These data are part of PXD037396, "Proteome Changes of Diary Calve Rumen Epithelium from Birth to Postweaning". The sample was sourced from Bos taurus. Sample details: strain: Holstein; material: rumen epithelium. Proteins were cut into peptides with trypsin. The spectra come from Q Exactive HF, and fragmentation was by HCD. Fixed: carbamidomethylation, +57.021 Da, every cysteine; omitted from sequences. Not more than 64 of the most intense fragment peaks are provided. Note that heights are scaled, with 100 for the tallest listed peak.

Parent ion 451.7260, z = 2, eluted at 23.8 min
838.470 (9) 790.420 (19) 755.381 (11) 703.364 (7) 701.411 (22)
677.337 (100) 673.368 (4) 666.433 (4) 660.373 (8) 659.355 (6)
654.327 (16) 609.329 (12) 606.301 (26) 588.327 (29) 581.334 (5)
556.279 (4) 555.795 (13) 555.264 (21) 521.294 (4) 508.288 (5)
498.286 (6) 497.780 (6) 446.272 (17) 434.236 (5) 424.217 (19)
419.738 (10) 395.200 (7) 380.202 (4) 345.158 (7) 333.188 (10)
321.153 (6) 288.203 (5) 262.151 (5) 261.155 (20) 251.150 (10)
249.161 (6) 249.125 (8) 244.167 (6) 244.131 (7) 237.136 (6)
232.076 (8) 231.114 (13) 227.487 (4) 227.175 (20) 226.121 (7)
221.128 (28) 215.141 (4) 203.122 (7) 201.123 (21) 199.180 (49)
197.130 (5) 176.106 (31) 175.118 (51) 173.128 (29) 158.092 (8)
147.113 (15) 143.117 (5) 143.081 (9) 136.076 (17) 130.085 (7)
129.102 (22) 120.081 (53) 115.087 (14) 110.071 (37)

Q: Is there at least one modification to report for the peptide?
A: Nope.

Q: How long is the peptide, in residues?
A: Its length is 7 residues.

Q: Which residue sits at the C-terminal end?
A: The residue is lysine (K).

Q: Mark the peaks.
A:
imm. F	120.081
a2	221.128
y1-H2O	129.102
y4	555.264
y2	261.155
y3	424.217
imm. Y	136.076
y5	654.327
y1	147.113
b2-H2O	231.114
y6	755.381
b2	249.125
y2-NH3	244.131
y1-NH3	130.085

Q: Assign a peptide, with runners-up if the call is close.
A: FTVMYNK - very high, 99%

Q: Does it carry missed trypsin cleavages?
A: None were missed.

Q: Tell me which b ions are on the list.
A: b2.

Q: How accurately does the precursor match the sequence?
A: Calculation gives m/z 451.7257, hence an error of +0.7 ppm.

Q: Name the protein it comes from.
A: Thiol methyltransferase 1A (TMT1A, A0A3Q1LV04), residues 43 to 49 (shared; other genes: 2).